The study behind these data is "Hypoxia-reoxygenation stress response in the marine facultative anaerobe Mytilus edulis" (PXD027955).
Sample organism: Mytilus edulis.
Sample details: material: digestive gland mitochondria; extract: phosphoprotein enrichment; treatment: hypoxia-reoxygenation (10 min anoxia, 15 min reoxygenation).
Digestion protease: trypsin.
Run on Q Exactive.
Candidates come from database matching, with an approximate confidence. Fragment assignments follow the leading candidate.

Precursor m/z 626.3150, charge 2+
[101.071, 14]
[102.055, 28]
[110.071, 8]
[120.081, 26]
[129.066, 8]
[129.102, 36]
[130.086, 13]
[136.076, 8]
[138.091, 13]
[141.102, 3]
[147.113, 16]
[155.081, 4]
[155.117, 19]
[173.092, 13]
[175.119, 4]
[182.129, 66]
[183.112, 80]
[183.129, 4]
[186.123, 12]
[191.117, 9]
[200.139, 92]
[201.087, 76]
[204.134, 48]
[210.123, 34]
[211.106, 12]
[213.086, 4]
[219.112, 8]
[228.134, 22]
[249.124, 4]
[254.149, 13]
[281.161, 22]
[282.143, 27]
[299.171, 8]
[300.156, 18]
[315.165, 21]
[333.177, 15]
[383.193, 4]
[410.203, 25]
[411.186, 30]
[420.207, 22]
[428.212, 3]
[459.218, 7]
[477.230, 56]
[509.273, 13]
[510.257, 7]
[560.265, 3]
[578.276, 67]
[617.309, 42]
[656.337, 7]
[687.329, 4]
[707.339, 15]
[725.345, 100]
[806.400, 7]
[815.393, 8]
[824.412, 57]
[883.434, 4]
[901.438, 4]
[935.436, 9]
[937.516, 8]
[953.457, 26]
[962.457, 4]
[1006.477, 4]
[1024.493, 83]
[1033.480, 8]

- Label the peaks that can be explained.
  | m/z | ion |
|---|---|
| 101.071 | a1 |
| 102.055 | imm. E |
| 120.081 | imm. F |
| 129.102 | y1-H2O |
| 130.086 | y1-NH3 |
| 147.113 | y1 |
| 173.092 | int. AE-CO |
| 186.123 | y2-H2O |
| 200.139 | a2 |
| 201.087 | int. AE |
| 204.134 | y2 |
| 210.123 | b2-H2O |
| 211.106 | b2-NH3 |
| 228.134 | b2 |
| 249.124 | int. FT |
| 281.161 | b3-H2O |
| 282.143 | b3-NH3 |
| 299.171 | b3 |
| 300.156 | int. VAE |
| 315.165 | y3-H2O |
| 333.177 | y3 |
| 410.203 | b4-H2O |
| 411.186 | b4-NH3 |
| 420.207 | y4 |
| 428.212 | b4 |
| 459.218 | y5-H2O |
| 477.230 | y5 |
| 509.273 | b5-H2O |
| 510.257 | b5-NH3 |
| 560.265 | y6-H2O |
| 578.276 | y6 |
| 617.309 | precursor-H2O^2+ |
| 656.337 | b6-H2O |
| 707.339 | y7-H2O |
| 725.345 | y7 |
| 806.400 | y8-H2O |
| 815.393 | b8-NH3 |
| 824.412 | y8 |
| 901.438 | b9-H2O |
| 953.457 | y9 |
| 1006.477 | y10-H2O |
| 1024.493 | y10 |

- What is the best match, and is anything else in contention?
  QVAEVFTGSEGK
Confidence: confident

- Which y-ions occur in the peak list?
  y1, y2, y3, y4, y5, y6, y7, y8, y9 and y10.